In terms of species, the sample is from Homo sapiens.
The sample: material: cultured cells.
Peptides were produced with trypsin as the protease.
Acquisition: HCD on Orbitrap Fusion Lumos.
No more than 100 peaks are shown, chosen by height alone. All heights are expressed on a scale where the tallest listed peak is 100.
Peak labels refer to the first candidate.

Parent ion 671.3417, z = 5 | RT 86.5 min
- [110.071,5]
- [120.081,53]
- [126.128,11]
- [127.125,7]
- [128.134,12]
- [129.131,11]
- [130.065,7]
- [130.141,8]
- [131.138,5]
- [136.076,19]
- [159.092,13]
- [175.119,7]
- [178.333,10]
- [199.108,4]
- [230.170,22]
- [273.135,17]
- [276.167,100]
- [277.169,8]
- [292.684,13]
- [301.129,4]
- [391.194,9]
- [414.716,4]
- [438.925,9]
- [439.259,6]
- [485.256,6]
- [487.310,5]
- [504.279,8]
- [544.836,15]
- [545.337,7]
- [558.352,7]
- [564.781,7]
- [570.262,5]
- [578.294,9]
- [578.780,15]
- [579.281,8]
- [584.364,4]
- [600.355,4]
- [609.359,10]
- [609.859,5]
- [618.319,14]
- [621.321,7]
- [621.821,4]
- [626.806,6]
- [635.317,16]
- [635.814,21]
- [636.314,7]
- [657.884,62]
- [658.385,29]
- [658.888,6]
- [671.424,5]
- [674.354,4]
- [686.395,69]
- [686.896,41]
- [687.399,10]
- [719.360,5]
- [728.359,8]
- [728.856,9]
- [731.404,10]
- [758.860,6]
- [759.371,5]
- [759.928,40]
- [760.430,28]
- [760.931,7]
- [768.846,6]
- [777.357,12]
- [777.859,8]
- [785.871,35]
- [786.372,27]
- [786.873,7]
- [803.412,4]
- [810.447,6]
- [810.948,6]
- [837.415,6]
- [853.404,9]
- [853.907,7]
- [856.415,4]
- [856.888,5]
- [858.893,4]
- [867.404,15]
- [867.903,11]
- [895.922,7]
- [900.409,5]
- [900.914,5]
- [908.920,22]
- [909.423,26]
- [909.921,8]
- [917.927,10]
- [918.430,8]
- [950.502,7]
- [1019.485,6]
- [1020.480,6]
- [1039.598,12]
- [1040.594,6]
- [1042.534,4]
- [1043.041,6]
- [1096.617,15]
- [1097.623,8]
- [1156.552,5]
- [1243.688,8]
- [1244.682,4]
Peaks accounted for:
175.12  y1 +R
276.17  y2 +T
391.19  y3 +D
504.28  y4 +I
618.32  y5 +N
731.40  y6 +L
544.84  y7++ +K(+229.16)
609.36  y8++ +E
657.88  y9++ +P
438.93  y9+++
686.40  y10++ +G
759.93  y11++ +F
810.45  y12++ +T
1042.53  y15++ +WDY
301.13  b2 +NW
1019.49  b6
1156.55  b7 +H
578.78  b7++
635.32  b8++ +L
728.36  b9++ +W
785.87  b10++ +D
867.40  b11++ +Y
917.93  b12++ +T
600.36  y8-H2O++
570.26  b7-NH3++
626.81  b8-NH3++
777.36  b10-NH3++
858.89  b11-NH3++
908.92  b12-H2O++
273.14  a2
487.31  int EK(+229.16)
584.36  int PEK(+229.16)
719.36  int DDMK(+229.16)
110.07  Imm-H
120.08  Imm-F
136.08  Imm-Y
159.09  Imm-W
230.17  whole tag
126.13  reporter
127.13  reporter
128.13  reporter
129.13  reporter
130.14  reporter
131.14  reporter
277.17  y2 isotope
439.26  y9+++ isotope
545.34  y7++ isotope
579.28  b7++ isotope
609.86  y8++ isotope
635.81  b8++ isotope
636.31  b8++ 2nd isotope
658.39  y9++ isotope
658.89  y9++ 2nd isotope
686.90  y10++ isotope
687.40  y10++ 2nd isotope
728.86  b9++ isotope
760.43  y11++ isotope
760.93  y11++ 2nd isotope
777.86  b10-NH3++ isotope
786.37  b10++ isotope
786.87  b10++ 2nd isotope
810.95  y12++ isotope
867.90  b11++ isotope
909.42  b12-H2O++ isotope
909.92  b12-H2O++ 2nd isotope
918.43  b12++ isotope
1020.48  b6 isotope
1043.04  y15++ isotope
Leading candidate: NWDDMK(+229.16)HLWDYTFGPEK(+229.16)LNIDTR
Confidence in the match: confident
Other possibilities: nothing close
Calculated monoisotopic mass: 3351.6752 Da
Bond coverage: 18 of 22
Protein match: Actin-related protein 2 (ACTR2, P61160)
Position in protein: 81-103
Protein's organism: Homo sapiens
Precursor neutral mass: 3351.672 Da
Residues the ladder does not order: N1-W2, D3-K6